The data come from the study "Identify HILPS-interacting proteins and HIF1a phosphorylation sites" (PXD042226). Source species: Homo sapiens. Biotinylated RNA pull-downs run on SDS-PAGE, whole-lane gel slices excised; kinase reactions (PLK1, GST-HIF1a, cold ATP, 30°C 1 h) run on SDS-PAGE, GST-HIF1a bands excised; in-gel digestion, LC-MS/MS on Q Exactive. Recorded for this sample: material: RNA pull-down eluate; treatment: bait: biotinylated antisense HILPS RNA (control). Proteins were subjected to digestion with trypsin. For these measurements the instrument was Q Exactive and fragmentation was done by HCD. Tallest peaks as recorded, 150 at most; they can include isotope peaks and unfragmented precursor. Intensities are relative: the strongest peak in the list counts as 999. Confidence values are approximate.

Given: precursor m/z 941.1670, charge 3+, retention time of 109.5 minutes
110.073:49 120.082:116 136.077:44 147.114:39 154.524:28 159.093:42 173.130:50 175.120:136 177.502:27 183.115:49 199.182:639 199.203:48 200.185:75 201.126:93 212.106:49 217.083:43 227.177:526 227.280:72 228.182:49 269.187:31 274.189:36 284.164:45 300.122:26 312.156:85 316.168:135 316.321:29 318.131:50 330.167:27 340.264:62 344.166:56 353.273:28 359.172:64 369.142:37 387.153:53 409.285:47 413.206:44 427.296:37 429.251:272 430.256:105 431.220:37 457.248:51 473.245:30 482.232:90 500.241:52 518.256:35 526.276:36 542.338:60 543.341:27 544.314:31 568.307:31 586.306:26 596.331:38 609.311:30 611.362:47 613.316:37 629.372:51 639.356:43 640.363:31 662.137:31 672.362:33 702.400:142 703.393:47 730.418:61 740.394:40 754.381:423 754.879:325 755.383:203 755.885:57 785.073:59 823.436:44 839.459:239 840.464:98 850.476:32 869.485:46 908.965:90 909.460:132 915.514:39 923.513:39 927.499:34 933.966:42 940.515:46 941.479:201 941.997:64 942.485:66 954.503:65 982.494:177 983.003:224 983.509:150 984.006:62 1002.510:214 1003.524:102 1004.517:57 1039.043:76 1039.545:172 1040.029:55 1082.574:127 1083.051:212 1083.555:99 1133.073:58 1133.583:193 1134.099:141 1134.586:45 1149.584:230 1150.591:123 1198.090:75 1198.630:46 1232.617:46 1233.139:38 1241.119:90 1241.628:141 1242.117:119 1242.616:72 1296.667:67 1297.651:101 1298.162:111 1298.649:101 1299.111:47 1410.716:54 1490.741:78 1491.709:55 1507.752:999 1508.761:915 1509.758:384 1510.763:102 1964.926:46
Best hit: not identified
Measured neutral mass: 2820.479 Da